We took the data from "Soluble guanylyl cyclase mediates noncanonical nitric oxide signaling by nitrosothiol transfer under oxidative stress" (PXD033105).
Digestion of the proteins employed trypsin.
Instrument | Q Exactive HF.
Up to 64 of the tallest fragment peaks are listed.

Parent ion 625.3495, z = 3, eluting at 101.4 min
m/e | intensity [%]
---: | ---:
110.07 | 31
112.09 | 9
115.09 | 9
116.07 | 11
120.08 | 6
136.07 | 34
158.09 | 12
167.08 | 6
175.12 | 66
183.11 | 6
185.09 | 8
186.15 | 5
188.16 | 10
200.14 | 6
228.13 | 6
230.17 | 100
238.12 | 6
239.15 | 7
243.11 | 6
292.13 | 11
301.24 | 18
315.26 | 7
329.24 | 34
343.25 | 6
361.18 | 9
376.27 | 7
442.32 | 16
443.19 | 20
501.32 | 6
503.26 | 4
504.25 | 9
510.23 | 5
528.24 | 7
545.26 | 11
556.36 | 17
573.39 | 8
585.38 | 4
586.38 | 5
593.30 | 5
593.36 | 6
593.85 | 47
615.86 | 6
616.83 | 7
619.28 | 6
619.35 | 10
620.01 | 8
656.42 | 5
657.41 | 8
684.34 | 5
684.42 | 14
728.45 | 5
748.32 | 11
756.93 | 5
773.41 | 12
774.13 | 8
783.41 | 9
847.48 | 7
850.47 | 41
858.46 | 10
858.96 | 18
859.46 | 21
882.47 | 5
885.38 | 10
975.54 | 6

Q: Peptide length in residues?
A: It contains 14 residues.

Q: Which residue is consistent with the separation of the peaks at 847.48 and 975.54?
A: The separation is 128.06, consistent with glutamine (Q) at residue mass 128.06.

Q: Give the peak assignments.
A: {"112.09": "Imm-R-NH3", "136.07": "Imm-Y", "158.09": "y1-NH3", "175.12": "y1", "230.17": "whole tag", "301.24": "a1", "329.24": "b1", "361.18": "y3", "442.32": "b2", "528.24": "y5-NH3", "545.26": "y5", "556.36": "b3", "619.35": "prec-H2O+++", "684.34": "y6-NH3", "684.42": "b4", "773.41": "y13++", "783.41": "y7-NH3", "847.48": "b5", "850.47": "b13++", "882.47": "y8-NH3", "975.54": "b6"}

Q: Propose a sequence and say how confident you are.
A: (tmt)-VINQYQVVRPSADR 99%

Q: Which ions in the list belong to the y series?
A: y1, y3, y5 and y13.

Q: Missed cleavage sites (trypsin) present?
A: No missed cleavages.

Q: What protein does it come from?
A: Ubiquitin carboxyl-terminal hydrolase 10 (Usp10, Q3KR59, Rattus norvegicus), residues 768 to 781.